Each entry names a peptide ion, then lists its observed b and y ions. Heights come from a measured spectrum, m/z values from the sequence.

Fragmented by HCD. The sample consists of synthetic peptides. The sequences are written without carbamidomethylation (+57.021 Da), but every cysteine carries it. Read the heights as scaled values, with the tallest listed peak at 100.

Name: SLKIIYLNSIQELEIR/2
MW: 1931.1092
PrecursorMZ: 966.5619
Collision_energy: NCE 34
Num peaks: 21
175.119 11 y1
201.123 4 b2
288.203 21 y2
329.218 14 b3
417.246 4 y3
442.302 62 b4
530.330 12 y4
555.386 16 b5
659.372 5 y5
718.450 9 b6
787.431 11 y6
831.534 4 b7
866.504 7 y14(2+)
900.515 9 y7
987.547 22 y8
1101.590 48 y9
1214.674 50 y10
1377.737 100 y11
1490.821 84 y12
1603.905 38 y13
1732.000 2 y14

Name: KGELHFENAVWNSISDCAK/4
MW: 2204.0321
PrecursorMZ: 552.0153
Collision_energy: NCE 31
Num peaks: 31
147.113 4 y1
218.150 5 y2
283.158 1 b5(2+)
290.623 2 y5(2+)
315.166 1 b3
347.165 2 y6(2+)
356.692 1 b6(2+)
378.181 13 y3
421.214 2 b7(2+)
428.250 2 b4
437.888 2 b11(3+)
478.235 18 b8(2+)
493.208 10 y4
504.913 4 b13(3+)
513.754 72 b9(2+)
563.288 38 b10(2+)
565.309 6 b5
580.240 100 y5
656.328 15 b11(2+)
693.324 22 y6
712.378 2 b6
713.349 9 b12(2+)
756.865 6 b13(2+)
780.356 18 y7
841.420 2 b7
894.399 8 y8
955.463 2 b8
1026.500 11 b9
1080.478 2 y9
1125.569 18 b10
1311.648 1 b11

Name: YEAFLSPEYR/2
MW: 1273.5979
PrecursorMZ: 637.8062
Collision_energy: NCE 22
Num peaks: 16
175.119 4 y1
293.113 68 b2
338.182 6 y2
364.150 45 b3
491.753 6 y8(2+)
511.219 24 b4
556.275 3 y9(2+)
564.278 46 y4
624.303 27 b5
651.310 100 y5
711.335 13 b6
764.394 71 y6
911.462 43 y7
937.430 2 b8
982.499 76 y8
1111.542 5 y9

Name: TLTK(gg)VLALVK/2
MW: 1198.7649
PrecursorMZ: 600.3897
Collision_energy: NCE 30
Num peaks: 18
147.113 37 y1
215.139 51 b2
246.181 17 y2
316.187 8 b3
359.265 15 y3
430.302 25 y4
442.800 7 y7(2+)
493.324 100 y8(2+)
543.386 43 y5
549.866 12 y9(2+)
558.325 3 b4
642.455 38 y6
657.393 7 b5
841.514 9 b7
884.593 29 y7
954.598 9 b8
985.640 89 y8
1053.667 10 b9

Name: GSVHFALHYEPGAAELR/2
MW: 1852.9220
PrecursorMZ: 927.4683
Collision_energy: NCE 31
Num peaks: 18
175.119 26 y1
288.203 31 y2
381.188 37 b4
528.257 37 b5
599.294 46 b6
712.378 34 b7
713.394 86 y7
737.378 9 y13(2+)
805.907 29 y14(2+)
842.437 31 y8
849.437 17 b8
1005.500 60 y9
1012.500 11 b9
1141.542 20 b10
1142.559 100 y10
1255.643 46 y11
1326.680 57 y12
1473.749 20 y13

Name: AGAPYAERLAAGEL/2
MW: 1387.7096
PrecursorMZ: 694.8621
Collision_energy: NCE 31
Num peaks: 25
129.066 14 b2
132.102 11 y1
200.103 10 b3
297.156 5 b4
318.166 4 y3
389.203 6 y4
460.219 5 b5
465.246 9 b9(2+)
500.764 6 b10(2+)
531.256 5 b6
564.793 2 b12(2+)
595.314 100 y11(2+)
629.315 2 b13(2+)
630.833 8 y12(2+)
660.299 2 b7
729.425 19 y7
816.400 4 b8
858.468 27 y8
929.505 60 y9
1000.521 15 b10
1071.558 12 b11
1092.568 31 y10
1128.580 9 b12
1189.621 32 y11
1257.622 6 b13

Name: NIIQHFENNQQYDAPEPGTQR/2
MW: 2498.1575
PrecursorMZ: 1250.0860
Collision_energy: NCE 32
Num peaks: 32
175.119 15 y1
228.134 44 b2
303.178 6 y2
341.218 17 b3
404.225 4 y3
461.247 6 y4
469.277 8 b4
558.299 100 y5
606.336 21 b5
687.342 4 y6
753.404 15 b6
784.395 60 y7
855.432 96 y8
882.447 13 b7
970.459 17 y9
996.490 6 b8
1015.951 21 y17(2+)
1079.980 4 y18(2+)
1110.533 6 b9
1133.522 21 y10
1136.522 10 y19(2+)
1238.591 8 b10
1261.581 10 y11
1366.650 8 b11
1503.682 8 y13
1529.713 4 b12
1617.725 12 y14
1644.740 13 b13
1715.777 8 b14
1746.768 13 y15
1893.836 17 y16
1941.873 8 b16

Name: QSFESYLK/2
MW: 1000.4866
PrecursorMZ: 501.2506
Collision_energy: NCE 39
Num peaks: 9
147.113 100 y1
216.098 7 b2
260.197 72 y2
423.260 22 y3
510.292 59 y4
639.335 42 y5
786.403 19 y6
855.388 2 b7
873.435 8 y7